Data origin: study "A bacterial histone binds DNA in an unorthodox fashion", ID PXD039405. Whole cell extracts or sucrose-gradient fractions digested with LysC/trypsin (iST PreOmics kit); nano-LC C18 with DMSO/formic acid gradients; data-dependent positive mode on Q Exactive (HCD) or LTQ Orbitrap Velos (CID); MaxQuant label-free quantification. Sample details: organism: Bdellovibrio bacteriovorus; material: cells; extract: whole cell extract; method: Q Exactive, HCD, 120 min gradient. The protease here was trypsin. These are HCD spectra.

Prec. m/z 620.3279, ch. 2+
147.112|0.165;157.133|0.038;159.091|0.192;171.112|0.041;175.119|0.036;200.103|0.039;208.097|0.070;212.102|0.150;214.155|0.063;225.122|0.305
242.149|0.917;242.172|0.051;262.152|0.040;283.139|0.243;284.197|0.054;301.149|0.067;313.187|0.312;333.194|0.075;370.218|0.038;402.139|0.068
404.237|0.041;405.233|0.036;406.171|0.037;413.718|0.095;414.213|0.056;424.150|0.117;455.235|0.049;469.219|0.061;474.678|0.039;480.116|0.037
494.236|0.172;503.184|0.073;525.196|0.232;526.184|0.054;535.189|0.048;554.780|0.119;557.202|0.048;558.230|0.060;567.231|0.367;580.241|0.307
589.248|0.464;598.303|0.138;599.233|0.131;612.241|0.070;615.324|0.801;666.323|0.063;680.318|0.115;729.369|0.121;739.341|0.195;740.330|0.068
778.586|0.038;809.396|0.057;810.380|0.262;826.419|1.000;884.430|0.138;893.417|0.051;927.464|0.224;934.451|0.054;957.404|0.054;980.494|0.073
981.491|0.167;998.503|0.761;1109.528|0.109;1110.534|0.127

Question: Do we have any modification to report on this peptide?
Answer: None to report.

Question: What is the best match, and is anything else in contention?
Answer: IQATPNPNAWK 99%

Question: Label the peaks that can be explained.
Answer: 147.11 = y1, 333.19 = y2, 615.32 = y5, 729.37 = y6, 826.42 = y7, 413.72 = y7^2, 927.46 = y8, 998.50 = y9, 242.15 = b2, 313.19 = b3, 598.30 = y5-NH3, 809.40 = y7-NH3, 455.24 = y8-H2O^2, 980.49 = y9-H2O, 981.49 = y9-NH3, 1109.53 = y10-NH3, 554.78 = y10-H2O^2, 225.12 = b2-NH3, 214.16 = a2, 200.10 = int(QA), 212.10 = int(PN), 283.14 = int(PNA), 301.15 = int(QAT), 469.22 = int(PNAW), 494.24 = int(PNPNA), 680.32 = int(PNPNAW), 159.09 = immonium W, 1110.53 = y10-NH3 13C

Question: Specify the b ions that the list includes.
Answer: b2 and b3.

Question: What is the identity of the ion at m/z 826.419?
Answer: mz=826.419; ion=y7; description=the last 7 residues (PNPNAWK), charge 1+

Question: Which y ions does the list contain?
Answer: y1, y2, y5, y6, y7, y8 and y9.

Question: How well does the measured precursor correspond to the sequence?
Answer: The theoretical m/z is 620.3277, which gives an error of +0.4 ppm.